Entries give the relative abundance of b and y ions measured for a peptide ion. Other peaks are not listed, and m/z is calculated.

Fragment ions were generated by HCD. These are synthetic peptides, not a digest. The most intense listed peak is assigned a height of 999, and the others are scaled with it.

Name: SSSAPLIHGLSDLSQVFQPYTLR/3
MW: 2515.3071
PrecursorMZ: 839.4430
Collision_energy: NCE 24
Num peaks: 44
175.071 40 b2
175.119 30 y1
262.103 30 b3
288.203 30 y2
325.187 60 y5^2
333.140 60 b4
389.216 20 y6^2
389.251 50 y3
462.751 50 y7^2
512.285 20 y8^2
543.277 20 b6
552.314 30 y4
576.314 40 y9^2
583.296 50 b12^2
619.830 30 y10^2
639.838 100 b13^2
649.367 999 y5
656.361 20 b7
683.354 80 b14^2
733.886 20 y12^2
747.383 230 b15^2
777.425 410 y6
793.420 20 b8
796.918 320 b16^2
862.454 20 y15^2
870.452 60 b17^2
924.494 939 y7
930.984 40 y16^2
934.481 80 b18^2
963.526 50 b10
987.526 10 y17^2
1023.562 260 y8
1050.558 30 b11
1092.594 150 y19^2
1128.113 10 y20^2
1151.621 80 y9
1165.585 70 b12
1171.629 50 y21^2
1238.653 60 y10
1278.669 100 b13
1365.701 60 b14
1493.759 60 b15
1592.828 50 b16
1739.896 20 b17

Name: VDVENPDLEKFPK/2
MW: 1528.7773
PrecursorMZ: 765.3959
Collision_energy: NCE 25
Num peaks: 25
147.113 20 y1
215.103 160 b2
244.166 460 y2
314.171 240 b3
391.234 160 y3
443.214 220 b4
487.271 30 y8^2
519.329 130 y4
544.293 160 y9^2
557.257 250 b5
608.814 170 y10^2
648.372 60 y5
658.348 779 y11^2
715.862 220 y12^2
761.456 110 y6
769.336 50 b7
876.483 50 y7
882.420 40 b8
973.535 999 y8
1011.463 80 b9
1087.578 380 y9
1139.558 50 b10
1216.621 200 y10
1286.626 200 b11
1315.689 50 y11

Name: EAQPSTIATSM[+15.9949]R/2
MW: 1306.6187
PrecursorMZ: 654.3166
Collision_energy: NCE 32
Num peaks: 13
175.119 44 y1
201.087 67 b2
322.154 22 y2
329.146 200 b3
409.186 78 y3
490.247 266 y9^2
510.234 200 y4
581.271 488 y5
694.355 178 y6
795.403 155 y7
882.435 166 y8
979.488 999 y9
1107.546 11 y10

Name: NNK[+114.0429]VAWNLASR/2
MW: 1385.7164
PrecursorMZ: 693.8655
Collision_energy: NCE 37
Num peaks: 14
175.119 130 y1
229.093 50 b2
262.151 70 y2
333.188 120 y3
414.212 40 b6^2
446.272 90 y4
471.231 160 b3
560.315 190 y5
570.299 30 b4
746.394 390 y6
817.432 999 y7
827.416 50 b6
916.500 679 y8
1158.638 110 y9

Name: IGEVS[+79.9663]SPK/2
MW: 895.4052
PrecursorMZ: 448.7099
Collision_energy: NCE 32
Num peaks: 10
147.113 260 y1
171.113 310 b2
244.166 360 y2
300.155 150 b3
331.198 20 y3
399.224 20 b4
498.196 110 y4
597.264 180 y5
726.307 130 y6
783.328 999 y7

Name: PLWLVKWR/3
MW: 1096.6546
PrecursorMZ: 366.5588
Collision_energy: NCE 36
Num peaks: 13
175.119 854 y1
211.144 753 b2
245.150 14 y3^2
294.684 14 y4^2
351.227 14 y5^2
361.198 869 y2
397.223 449 b3
444.266 29 y6^2
489.293 956 y3
510.307 101 b4
588.362 883 y4
701.446 999 y5
887.525 145 y6

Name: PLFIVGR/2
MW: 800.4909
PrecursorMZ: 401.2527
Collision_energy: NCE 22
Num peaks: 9
175.119 10 y1
211.144 370 b2
232.140 30 y2
331.209 100 y3
358.213 100 b3
444.293 210 y4
471.297 20 b4
591.361 999 y5
704.445 260 y6

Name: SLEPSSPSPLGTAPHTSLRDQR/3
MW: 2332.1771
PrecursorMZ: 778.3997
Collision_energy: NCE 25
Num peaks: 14
175.119 10 y1
201.123 240 b2
303.178 150 y2
330.166 90 b3
555.294 20 y9^2
641.337 10 y11^2
669.847 60 y12^2
774.916 210 y14^2
818.432 50 y15^2
866.958 719 y16^2
910.474 170 y17^2
953.990 150 y18^2
1002.516 999 y19^2
1067.038 90 y20^2

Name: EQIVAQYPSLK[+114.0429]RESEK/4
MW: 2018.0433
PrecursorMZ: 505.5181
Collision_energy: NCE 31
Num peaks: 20
147.113 40 y1
258.108 70 b2
371.193 60 b3
396.551 140 y9^3
450.905 10 y10^3
470.261 50 b4
502.280 30 y7^2
541.298 60 b5
545.796 110 y8^2
594.323 999 y9^2
648.331 10 y5
669.357 40 b6
675.854 270 y10^2
739.884 50 y11^2
775.402 150 y12^2
824.936 30 y13^2
890.469 10 y6
1003.553 10 y7
1090.585 30 y8
1187.638 20 y9

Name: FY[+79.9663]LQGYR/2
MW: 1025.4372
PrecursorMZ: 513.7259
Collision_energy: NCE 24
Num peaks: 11
175.119 100 y1
338.182 50 y2
391.105 909 b2
395.204 549 y3
504.189 300 b3
523.262 460 y4
632.248 140 b4
636.346 999 y5
689.269 20 b5
852.333 20 b6
879.376 410 y6

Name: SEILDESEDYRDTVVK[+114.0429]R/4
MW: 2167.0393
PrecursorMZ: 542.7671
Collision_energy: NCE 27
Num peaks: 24
175.119 40 y1
217.082 589 b2
258.666 50 y3^2
330.166 290 b3
417.257 140 y2
443.250 70 b4
494.288 20 y7^2
494.583 30 y11^3
516.325 280 y3
558.277 70 b5
575.820 350 y8^2
613.634 60 y14^3
615.394 60 y4
633.333 470 y9^2
669.296 50 b11^2
687.320 40 b6
697.855 380 y10^2
716.441 30 y5
741.371 629 y11^2
774.352 20 b7
777.334 10 b13^2
805.892 340 y12^2
863.406 999 y13^2
919.948 270 y14^2

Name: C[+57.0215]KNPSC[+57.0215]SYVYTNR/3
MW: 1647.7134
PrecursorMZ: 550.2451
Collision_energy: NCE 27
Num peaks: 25
175.119 20 y1
277.140 60 y4^2
289.133 30 b2
289.162 30 y2
294.134 40 b5^2
326.674 50 y5^2
374.149 50 b6^2
390.210 220 y3
403.176 60 b3
408.206 20 y6^2
417.665 100 b7^2
499.197 120 b8^2
531.737 30 y8^2
548.731 50 b9^2
553.273 999 y4
587.261 60 b5
623.780 20 y10^2
652.341 679 y5
747.291 50 b6
815.405 210 y6
834.323 150 b7
902.437 200 y7
997.387 140 b8
1062.467 80 y8
1096.455 30 b9